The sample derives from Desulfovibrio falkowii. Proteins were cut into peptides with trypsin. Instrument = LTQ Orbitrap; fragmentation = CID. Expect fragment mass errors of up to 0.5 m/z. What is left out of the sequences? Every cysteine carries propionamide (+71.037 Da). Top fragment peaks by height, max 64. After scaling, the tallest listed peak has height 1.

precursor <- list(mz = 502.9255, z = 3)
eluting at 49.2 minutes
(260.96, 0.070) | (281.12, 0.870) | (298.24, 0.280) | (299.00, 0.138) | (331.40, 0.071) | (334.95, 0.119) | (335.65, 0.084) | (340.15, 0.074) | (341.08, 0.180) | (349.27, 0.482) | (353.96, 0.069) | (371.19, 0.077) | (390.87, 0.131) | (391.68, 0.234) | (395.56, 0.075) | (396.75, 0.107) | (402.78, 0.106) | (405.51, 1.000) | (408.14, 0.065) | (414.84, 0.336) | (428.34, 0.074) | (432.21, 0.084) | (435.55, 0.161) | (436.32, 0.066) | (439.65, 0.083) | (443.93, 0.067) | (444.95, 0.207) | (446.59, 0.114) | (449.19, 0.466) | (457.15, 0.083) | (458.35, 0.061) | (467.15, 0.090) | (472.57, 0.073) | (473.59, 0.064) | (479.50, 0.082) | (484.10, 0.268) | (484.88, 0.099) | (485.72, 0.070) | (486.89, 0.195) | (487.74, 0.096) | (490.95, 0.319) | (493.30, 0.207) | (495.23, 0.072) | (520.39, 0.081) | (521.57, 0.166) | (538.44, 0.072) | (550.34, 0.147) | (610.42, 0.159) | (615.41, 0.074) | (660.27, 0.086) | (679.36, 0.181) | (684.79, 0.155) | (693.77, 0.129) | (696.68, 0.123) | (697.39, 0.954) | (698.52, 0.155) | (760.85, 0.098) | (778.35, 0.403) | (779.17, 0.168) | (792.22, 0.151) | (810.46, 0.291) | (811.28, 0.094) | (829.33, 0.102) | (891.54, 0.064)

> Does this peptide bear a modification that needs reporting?
No modifications to list.

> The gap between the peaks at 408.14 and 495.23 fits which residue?
It works out to 87.09, which fits serine (S) (residue mass 87.03).

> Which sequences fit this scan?
CLKAPILSDSSCK (0.98)

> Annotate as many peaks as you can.
349.27 is y6(2+) or b6(2+) | 405.51 is y7(2+) or b7(2+) | 408.14 is y3 | 449.19 is b8(2+) | 495.23 is y4 | 550.34 is b10(2+) | 610.42 is y5 or y11(2+) | 697.39 is y6 or b6 | 810.46 is y7 or b7

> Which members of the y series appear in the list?
y3 and y4.

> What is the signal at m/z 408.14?
m/z 408.14 is y3: the last 3 residues (SCK), charge 1+.